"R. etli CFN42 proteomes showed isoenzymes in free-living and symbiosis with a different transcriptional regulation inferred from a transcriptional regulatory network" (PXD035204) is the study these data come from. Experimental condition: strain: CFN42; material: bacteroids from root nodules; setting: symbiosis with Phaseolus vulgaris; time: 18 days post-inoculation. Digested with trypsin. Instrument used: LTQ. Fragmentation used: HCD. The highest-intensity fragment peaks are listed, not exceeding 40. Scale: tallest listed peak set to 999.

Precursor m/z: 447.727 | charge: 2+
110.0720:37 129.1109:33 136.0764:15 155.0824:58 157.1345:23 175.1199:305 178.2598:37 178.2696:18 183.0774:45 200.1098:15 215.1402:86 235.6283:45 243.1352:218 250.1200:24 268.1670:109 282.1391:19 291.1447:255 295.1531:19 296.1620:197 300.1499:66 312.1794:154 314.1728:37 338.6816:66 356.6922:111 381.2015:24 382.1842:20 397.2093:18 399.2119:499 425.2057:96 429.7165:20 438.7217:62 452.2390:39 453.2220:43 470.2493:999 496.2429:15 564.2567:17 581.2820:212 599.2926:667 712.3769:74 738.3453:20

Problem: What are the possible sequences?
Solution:
1. (pyro)-QALEASHR: 99%

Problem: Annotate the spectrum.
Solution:
- y1, 175.1199
- y2, 312.1794
- y3, 399.2119
- y4, 470.2493
- y4++, 235.6283
- y5, 599.2926
- y5++, 300.1499
- y6, 712.3769
- y6++, 356.6922
- b2, 183.0774
- b3, 296.1620
- b4, 425.2057
- b5, 496.2429
- y2-NH3, 295.1531
- y3-H2O, 381.2015
- y3-NH3, 382.1842
- y4-H2O, 452.2390
- y4-NH3, 453.2220
- y5-H2O, 581.2820
- y5-H2O++, 291.1447
- a2, 155.0824
- a3, 268.1670
- a4, 397.2093
- precursor-H2O++, 438.7217
- int LE-CO, 215.1402
- int LE, 243.1352
- int ALE, 314.1728
- H immonium, 110.0720

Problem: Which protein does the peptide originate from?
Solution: S-(hydroxymethyl)glutathione dehydrogenase (adhCch, Q2K829), residues 278 to 285 (not unique: other genes encoding it, 1).

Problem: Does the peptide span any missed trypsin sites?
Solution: No site was missed.

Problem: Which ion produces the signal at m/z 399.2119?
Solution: The peak at m/z 399.2119 is the ion y3, which here means the last 3 residues (SHR), charge 1+.